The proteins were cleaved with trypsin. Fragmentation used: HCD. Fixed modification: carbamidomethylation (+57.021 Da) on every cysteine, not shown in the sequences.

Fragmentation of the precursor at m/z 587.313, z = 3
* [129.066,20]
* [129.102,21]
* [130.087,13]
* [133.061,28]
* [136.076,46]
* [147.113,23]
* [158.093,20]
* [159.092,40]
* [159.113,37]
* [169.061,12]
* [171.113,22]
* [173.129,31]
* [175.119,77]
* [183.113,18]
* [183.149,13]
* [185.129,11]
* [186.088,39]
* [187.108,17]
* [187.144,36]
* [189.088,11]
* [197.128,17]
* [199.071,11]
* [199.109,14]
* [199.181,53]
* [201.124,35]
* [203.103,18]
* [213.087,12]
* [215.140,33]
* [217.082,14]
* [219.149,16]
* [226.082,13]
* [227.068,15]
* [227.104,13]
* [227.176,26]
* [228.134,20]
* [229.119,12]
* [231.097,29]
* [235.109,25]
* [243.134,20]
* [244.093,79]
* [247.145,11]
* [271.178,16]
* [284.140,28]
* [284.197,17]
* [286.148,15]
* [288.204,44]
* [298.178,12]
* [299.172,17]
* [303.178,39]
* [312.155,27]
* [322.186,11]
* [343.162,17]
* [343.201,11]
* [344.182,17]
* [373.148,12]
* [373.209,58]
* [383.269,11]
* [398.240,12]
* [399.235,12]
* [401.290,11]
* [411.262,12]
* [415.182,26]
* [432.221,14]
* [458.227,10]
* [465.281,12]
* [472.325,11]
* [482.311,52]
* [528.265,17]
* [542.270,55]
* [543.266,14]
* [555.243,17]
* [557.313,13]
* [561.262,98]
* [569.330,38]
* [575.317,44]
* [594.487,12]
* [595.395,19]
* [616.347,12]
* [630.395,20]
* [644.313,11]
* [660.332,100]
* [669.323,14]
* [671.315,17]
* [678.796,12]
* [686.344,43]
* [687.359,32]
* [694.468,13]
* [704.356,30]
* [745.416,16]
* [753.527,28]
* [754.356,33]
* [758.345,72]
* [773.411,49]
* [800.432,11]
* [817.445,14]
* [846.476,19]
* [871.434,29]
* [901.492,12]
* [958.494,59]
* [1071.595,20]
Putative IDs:
#1 SVADWILETDGTALLR, 95%
PTMs: none
Chemical formula: C78H126N20O26
Calculated mass: 1758.9152 Da
Observed mass: 1758.917 Da
Residues the ladder does not order: S1-V2, A3-E8, G11-T12
Fragment ions: 175.119 (y1), 958.494 (y9-NH3), 288.204 (y2), 159.092 (immonium W), 159.113 (a2), 158.093 (y1-NH3), 630.395 (y6), 846.476 (y8), 187.108 (b2), 271.178 (y2-NH3), 745.416 (y7), 472.325 (y4), 401.290 (y3)
Likely also present: LILSDVTFLSEGYFR (3+), giving 227.176 (b2), 322.186 (y2), 542.270 (y4), 671.315 (y5), 758.345 (y6), 871.434 (y7)